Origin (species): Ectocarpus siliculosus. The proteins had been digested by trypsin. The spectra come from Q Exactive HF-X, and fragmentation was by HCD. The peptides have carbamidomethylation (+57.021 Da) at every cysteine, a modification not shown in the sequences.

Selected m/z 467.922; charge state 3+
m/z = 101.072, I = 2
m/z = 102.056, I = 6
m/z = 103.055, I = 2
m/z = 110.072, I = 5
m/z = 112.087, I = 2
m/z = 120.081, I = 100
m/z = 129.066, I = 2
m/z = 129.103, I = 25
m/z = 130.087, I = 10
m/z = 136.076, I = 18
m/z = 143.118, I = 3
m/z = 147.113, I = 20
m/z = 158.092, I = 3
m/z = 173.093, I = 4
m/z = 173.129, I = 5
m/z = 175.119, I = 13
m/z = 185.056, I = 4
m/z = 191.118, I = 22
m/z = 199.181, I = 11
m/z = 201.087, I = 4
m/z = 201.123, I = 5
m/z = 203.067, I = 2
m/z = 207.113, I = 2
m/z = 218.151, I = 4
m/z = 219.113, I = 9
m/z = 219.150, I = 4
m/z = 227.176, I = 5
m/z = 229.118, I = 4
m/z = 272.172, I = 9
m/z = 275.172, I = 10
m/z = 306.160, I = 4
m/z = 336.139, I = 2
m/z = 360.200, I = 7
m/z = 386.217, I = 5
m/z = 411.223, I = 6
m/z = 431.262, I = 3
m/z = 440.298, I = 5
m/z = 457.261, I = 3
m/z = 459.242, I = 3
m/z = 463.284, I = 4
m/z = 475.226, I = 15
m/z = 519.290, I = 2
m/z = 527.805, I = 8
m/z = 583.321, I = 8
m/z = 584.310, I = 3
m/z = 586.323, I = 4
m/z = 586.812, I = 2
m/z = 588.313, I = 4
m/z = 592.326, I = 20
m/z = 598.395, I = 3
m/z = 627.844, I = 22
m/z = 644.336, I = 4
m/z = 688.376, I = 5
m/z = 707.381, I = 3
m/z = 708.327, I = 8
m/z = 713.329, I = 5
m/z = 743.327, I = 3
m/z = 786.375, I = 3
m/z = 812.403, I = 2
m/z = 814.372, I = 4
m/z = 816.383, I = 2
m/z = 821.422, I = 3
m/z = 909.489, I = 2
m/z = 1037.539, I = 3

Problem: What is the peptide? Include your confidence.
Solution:
* FAEENGRPLIGAK, probability 0.99

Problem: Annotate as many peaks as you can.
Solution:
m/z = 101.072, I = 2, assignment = internal GA-CO
m/z = 102.056, I = 6, assignment = imm. E
m/z = 103.055, I = 2, assignment = none
m/z = 110.072, I = 5, assignment = none
m/z = 112.087, I = 2, assignment = imm. R-NH3
m/z = 120.081, I = 100, assignment = imm. F
m/z = 129.066, I = 2, assignment = internal GA
m/z = 129.103, I = 25, assignment = y1-H2O
m/z = 130.087, I = 10, assignment = y1-NH3
m/z = 136.076, I = 18, assignment = none
m/z = 143.118, I = 3, assignment = none
m/z = 147.113, I = 20, assignment = y1
m/z = 158.092, I = 3, assignment = none
m/z = 173.093, I = 4, assignment = internal AE-CO
m/z = 173.129, I = 5, assignment = none
m/z = 175.119, I = 13, assignment = none
m/z = 185.056, I = 4, assignment = none
m/z = 191.118, I = 22, assignment = a2
m/z = 199.181, I = 11, assignment = internal LI-CO
m/z = 201.087, I = 4, assignment = internal AE
m/z = 201.123, I = 5, assignment = y2-NH3
m/z = 203.067, I = 2, assignment = none
m/z = 207.113, I = 2, assignment = none
m/z = 218.151, I = 4, assignment = y2
m/z = 219.113, I = 9, assignment = b2
m/z = 219.150, I = 4, assignment = none
m/z = 227.176, I = 5, assignment = internal LI
m/z = 229.118, I = 4, assignment = none
m/z = 272.172, I = 9, assignment = none
m/z = 275.172, I = 10, assignment = y3
m/z = 306.160, I = 4, assignment = none
m/z = 336.139, I = 2, assignment = none
m/z = 360.200, I = 7, assignment = none
m/z = 386.217, I = 5, assignment = none
m/z = 411.223, I = 6, assignment = none
m/z = 431.262, I = 3, assignment = none
m/z = 440.298, I = 5, assignment = none
m/z = 457.261, I = 3, assignment = none
m/z = 459.242, I = 3, assignment = none
m/z = 463.284, I = 4, assignment = y9++
m/z = 475.226, I = 15, assignment = none
m/z = 519.290, I = 2, assignment = y10-NH3++
m/z = 527.805, I = 8, assignment = y10++
m/z = 583.321, I = 8, assignment = y11-H2O++
m/z = 584.310, I = 3, assignment = none
m/z = 586.323, I = 4, assignment = none
m/z = 586.812, I = 2, assignment = none
m/z = 588.313, I = 4, assignment = none
m/z = 592.326, I = 20, assignment = y11++
m/z = 598.395, I = 3, assignment = y6
m/z = 627.844, I = 22, assignment = y12++
m/z = 644.336, I = 4, assignment = none
m/z = 688.376, I = 5, assignment = none
m/z = 707.381, I = 3, assignment = none
m/z = 708.327, I = 8, assignment = none
m/z = 713.329, I = 5, assignment = none
m/z = 743.327, I = 3, assignment = none
m/z = 786.375, I = 3, assignment = none
m/z = 812.403, I = 2, assignment = none
m/z = 814.372, I = 4, assignment = none
m/z = 816.383, I = 2, assignment = none
m/z = 821.422, I = 3, assignment = none
m/z = 909.489, I = 2, assignment = none
m/z = 1037.539, I = 3, assignment = none

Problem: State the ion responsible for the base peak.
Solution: The annotation at m/z 120.081 is imm. F, which stands for the immonium ion of phenylalanine.

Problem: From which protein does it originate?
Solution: NADP-dependent oxidoreductase domain-containing protein (Esi_0159_0029, D7FLD6), residues 142 to 154.

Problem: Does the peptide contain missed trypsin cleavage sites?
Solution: No site was missed.

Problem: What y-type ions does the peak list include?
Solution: y1, y2, y3, y6, y9, y10, y11 and y12.